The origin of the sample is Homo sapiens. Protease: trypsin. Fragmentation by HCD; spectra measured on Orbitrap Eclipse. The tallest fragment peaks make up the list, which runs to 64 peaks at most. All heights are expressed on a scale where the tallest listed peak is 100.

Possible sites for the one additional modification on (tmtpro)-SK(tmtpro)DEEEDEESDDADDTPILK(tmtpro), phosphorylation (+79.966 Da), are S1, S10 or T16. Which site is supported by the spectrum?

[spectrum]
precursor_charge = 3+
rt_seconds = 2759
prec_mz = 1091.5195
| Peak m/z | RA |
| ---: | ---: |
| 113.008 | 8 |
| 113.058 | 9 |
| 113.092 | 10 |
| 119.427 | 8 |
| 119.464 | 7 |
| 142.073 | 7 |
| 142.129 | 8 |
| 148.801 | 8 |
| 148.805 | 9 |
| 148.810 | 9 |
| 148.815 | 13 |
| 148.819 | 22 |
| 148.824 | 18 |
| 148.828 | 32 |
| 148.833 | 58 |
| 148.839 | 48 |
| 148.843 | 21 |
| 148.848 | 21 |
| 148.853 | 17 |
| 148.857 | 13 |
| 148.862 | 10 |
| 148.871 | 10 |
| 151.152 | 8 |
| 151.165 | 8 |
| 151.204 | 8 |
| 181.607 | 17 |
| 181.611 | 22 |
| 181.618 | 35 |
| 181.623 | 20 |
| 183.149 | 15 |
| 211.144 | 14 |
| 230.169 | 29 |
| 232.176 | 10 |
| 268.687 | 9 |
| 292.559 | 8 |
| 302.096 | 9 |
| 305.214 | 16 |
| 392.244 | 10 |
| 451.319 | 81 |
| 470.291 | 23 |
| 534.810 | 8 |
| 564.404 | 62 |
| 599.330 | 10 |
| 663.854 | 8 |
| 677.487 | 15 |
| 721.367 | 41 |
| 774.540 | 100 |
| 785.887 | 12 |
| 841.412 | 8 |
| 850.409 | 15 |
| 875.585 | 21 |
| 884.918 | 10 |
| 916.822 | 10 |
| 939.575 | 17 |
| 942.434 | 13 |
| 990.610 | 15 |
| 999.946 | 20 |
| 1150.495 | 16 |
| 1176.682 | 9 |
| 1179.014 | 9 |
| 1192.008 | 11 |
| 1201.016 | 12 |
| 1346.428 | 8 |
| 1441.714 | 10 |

The residue carrying it is S10: (tmtpro)-SK(tmtpro)DEEEDEES(ph)DDADDTPILK(tmtpro). With the modification on S10 there is a fit to y5 at 875.585, y6 at 990.610 and y8 at 1176.682; with it on T16 there is not. There is a fit between b3++ at 470.291, b7++ at 721.367 and b3 at 939.575 and S10, and none between b3++ at 470.291, b7++ at 721.367 and b3 at 939.575 and S1.

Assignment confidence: near certain
Marked peaks: int PI-CO (183.149); int PI (211.144); int DDA (302.096); whole tag (305.214); b1 (392.244); y1 (451.319); b3++ (470.291); b4++ (534.810); y2 (564.404); b5++ (599.330); b6++ (663.854); y3 (677.487); b7++ (721.367); y4 (774.540); b8++ (785.887); b9-H2O++ (841.412); b9++ (850.409); y5 (875.585); b10-H3PO4++ (884.918); b3 (939.575); b11-H3PO4++ (942.434); y6 (990.610); b12-H3PO4++ (999.946); b15-H3PO4++ (1150.495); y8 (1176.682); b16-H3PO4++ (1201.016); b7 (1441.714)